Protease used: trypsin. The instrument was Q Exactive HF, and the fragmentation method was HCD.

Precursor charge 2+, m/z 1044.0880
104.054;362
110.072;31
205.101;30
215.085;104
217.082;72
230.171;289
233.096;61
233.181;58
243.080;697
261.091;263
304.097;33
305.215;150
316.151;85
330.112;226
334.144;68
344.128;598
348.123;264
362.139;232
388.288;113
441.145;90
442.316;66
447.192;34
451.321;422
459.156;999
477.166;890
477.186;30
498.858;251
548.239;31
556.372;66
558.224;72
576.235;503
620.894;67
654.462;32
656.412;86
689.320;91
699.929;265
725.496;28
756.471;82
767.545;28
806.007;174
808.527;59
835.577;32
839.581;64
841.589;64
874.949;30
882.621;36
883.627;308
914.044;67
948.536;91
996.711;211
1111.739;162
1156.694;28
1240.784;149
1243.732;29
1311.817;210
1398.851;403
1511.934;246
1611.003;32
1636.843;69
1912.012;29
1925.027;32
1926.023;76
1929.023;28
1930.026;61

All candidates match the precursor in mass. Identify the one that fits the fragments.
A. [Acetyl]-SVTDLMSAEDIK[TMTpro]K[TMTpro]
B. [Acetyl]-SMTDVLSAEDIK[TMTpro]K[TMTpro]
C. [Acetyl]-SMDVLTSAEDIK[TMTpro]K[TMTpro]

The answer is B.

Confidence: 99%
Identified fragments: M immonium at 104.054 | int. TD at 217.082 | a2+ at 233.096 | b2-H2O+ at 243.080 | b2+ at 261.091 | cleaved tag at 305.215 | int. TDV at 316.151 | int. MTD-H2O at 330.112 | a3+ at 334.144 | b3-H2O+ at 344.128 | int. MTD at 348.123 | b3+ at 362.139 | int. MTDV at 447.192 | y1+ at 451.321 | b4-H2O+ at 459.156 | b4+ at 477.166 | a5+ at 548.239 | b5-H2O+ at 558.224 | b5+ at 576.235 | y6++ at 656.412 | b6+ at 689.320 | y7++ at 699.929 | y8++ at 756.471 | y9++ at 806.007 | y2+ at 883.627 | y11++ at 914.044 | y3+ at 996.711 | y4+ at 1111.739 | y5+ at 1240.784 | y6+ at 1311.817 | y7+ at 1398.851 | y8+ at 1511.934 | y9+ at 1611.003 | b12+ at 1636.843